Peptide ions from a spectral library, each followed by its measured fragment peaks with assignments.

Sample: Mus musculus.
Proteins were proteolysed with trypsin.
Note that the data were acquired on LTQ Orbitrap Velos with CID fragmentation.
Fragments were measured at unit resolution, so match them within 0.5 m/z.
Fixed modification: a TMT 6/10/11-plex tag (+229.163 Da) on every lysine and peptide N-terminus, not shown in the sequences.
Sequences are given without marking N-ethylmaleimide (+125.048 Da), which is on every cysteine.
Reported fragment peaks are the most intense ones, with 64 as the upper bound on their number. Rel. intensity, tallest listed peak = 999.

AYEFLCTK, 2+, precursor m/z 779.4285
230.19 273
301.27 326 b1+
376.27 317 y1+
464.35 353 b2+
477.40 242 y2+
593.30 833 b3+
594.40 336 b3+ iso1
626.97 173
642.79 169
674.39 166
686.23 264
694.23 336
694.89 414
699.73 278
700.65 208
701.75 184
705.43 807 y3+
712.49 289
715.49 195
717.56 196
722.43 235 b4-H2O+
730.66 177
740.33 655 b4+
742.96 173
746.34 238
748.56 260
749.66 194
751.50 346
752.67 248
755.55 611
756.24 365
757.20 631
758.04 971
759.12 475
761.42 438
762.48 226
763.53 343
764.44 326
765.29 517
766.42 386
768.41 277
769.73 174
770.53 836 precursor-H2O++
771.47 247
818.41 511 y4+
825.68 197
853.43 546 b5+
913.88 192
932.61 197
956.74 170
965.58 999 y5+
1025.91 207
1044.98 218
1081.47 419 b6+
1094.57 651 y6+
1257.54 684 y7+
1258.66 204 y7+ iso1
1328.58 521
1399.63 392
1400.59 666
1401.56 613
1402.59 743
1403.61 896
1404.59 198
Confidence in the match: near certain, 99%

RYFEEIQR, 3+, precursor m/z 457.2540
175.15 146 y1+
230.16 117
247.16 186
303.20 104 y2+
329.23 111
346.66 90
348.78 77 b3++
358.26 100 a1+
386.18 163 b1+
395.25 94
396.34 155
397.26 627
399.19 158
400.16 91
403.29 73
404.71 120
413.27 283 b4++
414.37 106
416.38 316 y3+
429.27 286
431.60 74
432.89 88
434.46 88
435.78 295
436.93 88
438.28 103
439.21 170
440.08 123
441.16 154
441.95 95
442.91 999
446.42 87
447.43 114
448.21 201
448.81 320
449.95 339
451.46 542 precursor-H2O+++
463.59 79
477.79 602 b5++
489.29 124
490.33 76
497.74 131
498.36 106
521.60 300
527.34 100
532.29 243
534.44 345 b6++
542.90 134
545.30 355 y4+
546.22 80 y4+ iso1
547.38 84
555.41 170
561.25 182
562.14 79
565.39 75
584.43 158
592.27 104
595.18 138
598.40 873 b7++
599.44 84
607.12 490
608.12 382
674.33 131 y5+
679.33 130
Confidence in the match: near certain, 99%

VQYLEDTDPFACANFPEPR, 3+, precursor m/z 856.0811
272.23 44 y2+
498.23 210 y4+
499.24 95 y4+ iso1
588.67 49
644.27 89
645.28 100 y5+
646.38 95
679.30 47
687.24 194 y11++
687.92 270
697.71 43
719.52 93 b10++
733.56 57
734.56 55
736.65 50
744.64 101 y12++
755.10 184 b11++
755.86 58
757.26 90
758.40 52
759.34 66 y6+
760.50 66
787.32 46
795.48 48 y13++
805.96 139
820.78 43
825.46 76
829.43 81
830.41 113 y7+
832.86 61
834.85 41
838.40 120
839.53 57
840.74 63
843.96 69 y14-H2O++
844.92 92
845.69 48
862.47 94 b5+
896.90 44
904.15 45
962.60 57
965.47 45
976.37 43
977.75 80
980.38 58
988.47 46
1004.73 53
1023.67 55
1026.70 54
1035.32 999 b15++
1036.07 220
1037.09 81
1058.38 103 y8+
1059.45 77 y8+ iso1
1064.26 60
1073.62 99
1079.47 58
1129.55 54 y9+
1136.06 46
1193.42 215 b8+
1194.48 207
1195.60 52
1373.65 50 y11+
1374.66 65
Confidence in the match: near certain, 99%